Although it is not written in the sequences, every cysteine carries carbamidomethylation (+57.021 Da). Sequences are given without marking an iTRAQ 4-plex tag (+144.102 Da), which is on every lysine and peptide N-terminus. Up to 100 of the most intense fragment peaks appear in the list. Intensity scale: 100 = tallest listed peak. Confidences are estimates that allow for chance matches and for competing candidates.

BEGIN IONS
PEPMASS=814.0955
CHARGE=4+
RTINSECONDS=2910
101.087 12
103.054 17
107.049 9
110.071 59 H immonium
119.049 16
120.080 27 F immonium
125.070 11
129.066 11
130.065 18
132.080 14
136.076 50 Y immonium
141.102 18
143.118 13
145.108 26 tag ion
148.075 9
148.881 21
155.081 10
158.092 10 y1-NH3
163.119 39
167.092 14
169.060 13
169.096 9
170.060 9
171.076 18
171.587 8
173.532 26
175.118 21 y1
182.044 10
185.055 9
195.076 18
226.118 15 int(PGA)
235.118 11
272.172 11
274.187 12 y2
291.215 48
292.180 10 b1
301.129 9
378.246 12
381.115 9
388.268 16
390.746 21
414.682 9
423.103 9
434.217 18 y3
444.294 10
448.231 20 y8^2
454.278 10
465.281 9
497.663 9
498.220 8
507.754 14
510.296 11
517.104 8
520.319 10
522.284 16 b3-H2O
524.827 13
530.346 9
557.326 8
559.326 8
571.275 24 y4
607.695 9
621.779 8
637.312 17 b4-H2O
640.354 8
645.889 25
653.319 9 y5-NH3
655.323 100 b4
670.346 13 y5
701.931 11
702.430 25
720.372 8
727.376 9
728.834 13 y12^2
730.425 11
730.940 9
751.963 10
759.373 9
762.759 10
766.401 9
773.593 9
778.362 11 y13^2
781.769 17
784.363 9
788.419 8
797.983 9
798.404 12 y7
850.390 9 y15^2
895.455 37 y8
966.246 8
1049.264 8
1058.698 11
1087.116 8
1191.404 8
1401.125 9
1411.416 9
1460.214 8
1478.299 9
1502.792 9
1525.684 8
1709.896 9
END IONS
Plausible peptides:
#1 FFTDYGCDM(+15.99)EQGSVCTYHPGAVHCVR, probability 90%
PTMs: oxidation on M9
Theoretical neutral mass: 3252.3643 Da
Share of listed intensity explained: 36%
Bond coverage: 12 of 25
Protein match: Sushi domain-containing protein 2 (SUSD2, Q9UGT4)
Position in protein: 327-352
Species: Homo sapiens
Order not fixed by the main ion series: F2-D4, Y5-Q11, G12-S13, C15-H18, G20-A21

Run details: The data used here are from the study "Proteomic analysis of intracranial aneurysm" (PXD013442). The specimen is from Homo sapiens. The digestion used trypsin. Spectra were recorded on LTQ Orbitrap using HCD fragmentation.